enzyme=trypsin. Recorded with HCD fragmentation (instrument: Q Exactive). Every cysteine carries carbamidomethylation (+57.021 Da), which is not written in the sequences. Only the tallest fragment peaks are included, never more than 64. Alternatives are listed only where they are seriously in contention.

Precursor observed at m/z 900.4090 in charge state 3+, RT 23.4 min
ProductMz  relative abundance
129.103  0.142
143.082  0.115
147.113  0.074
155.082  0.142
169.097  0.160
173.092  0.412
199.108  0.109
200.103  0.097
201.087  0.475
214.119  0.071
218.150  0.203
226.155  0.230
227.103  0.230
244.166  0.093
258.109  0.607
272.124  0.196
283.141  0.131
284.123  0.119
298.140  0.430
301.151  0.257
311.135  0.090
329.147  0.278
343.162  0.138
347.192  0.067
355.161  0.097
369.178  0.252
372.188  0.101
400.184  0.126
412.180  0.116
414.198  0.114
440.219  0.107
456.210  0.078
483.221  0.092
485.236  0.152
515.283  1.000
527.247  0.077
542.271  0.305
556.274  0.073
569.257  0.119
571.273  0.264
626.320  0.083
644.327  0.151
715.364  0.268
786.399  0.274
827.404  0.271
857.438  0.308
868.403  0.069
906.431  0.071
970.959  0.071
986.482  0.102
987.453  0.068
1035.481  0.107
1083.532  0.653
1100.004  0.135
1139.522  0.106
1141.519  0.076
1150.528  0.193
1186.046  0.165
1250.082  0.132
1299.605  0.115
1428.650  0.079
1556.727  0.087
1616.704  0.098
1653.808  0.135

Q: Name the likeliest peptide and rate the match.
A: AEGAATEEEGTPKESEPQ[Deamidated]AAAEPAEAK
Estimated confidence: confident, 99%

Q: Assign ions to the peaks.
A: 515.283 is y_5 | 1083.532 is y_11 | 258.109 is b_3 | 201.087 is b_2 | 298.140 is int. PQ[Deamidated]A | 173.092 is a_2 | 857.438 is y_9 | 542.271 is y_11²⁺ | 329.147 is b_4 | 786.399 is y_8 | 827.404 is y_16²⁺ | 715.364 is y_7 | 571.273 is int. PKESE | 301.151 is a_4 | 369.178 is int. PQ[Deamidated]AA | 227.103 is int. EP | 226.155 is int. PK | 218.150 is y_2 | 272.124 is int. Q[Deamidated]AA | 1150.528 is y_22²⁺ | 1186.046 is y_23²⁺ | 169.097 is int. PA | 485.236 is y_10-NH3²⁺ | 644.327 is y_6 | 129.103 is y_1-H2O | 343.162 is int. Q[Deamidated]AAA | 1653.808 is y_16 | 1100.004 is y_21²⁺ | 1250.082 is y_25²⁺ | 400.184 is b_5 | 569.257 is int. PQ[Deamidated]AAAE | 143.082 is int. AA | 1299.605 is y_13 | 199.108 is int. TP | 1035.481 is y_20²⁺ | 986.482 is y_10 | 372.188 is a_5 | 1616.704 is b_16 | 200.103 is int. GAA | 483.221 is b_6-H2O | 311.135 is b_4-H2O | 626.320 is y_6-H2O | 1428.650 is y_14 | 147.113 is y_1 | 214.119 is int. AAA | 970.959 is y_19²⁺ | 906.431 is y_18²⁺ | 347.192 is y_3

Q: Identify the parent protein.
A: Brain acid soluble protein 1 (BASP1, P80723), residues 26 to 52.

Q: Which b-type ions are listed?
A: b2, b3, b4, b5 and b16.

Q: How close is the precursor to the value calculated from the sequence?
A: m/z (calc) = 900.4104; error = -1.5 ppm.

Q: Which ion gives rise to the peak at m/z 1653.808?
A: m/z 1653.808 = y_16; the last 16 residues (PKESEPQAAAEPAEAK), charge 1+.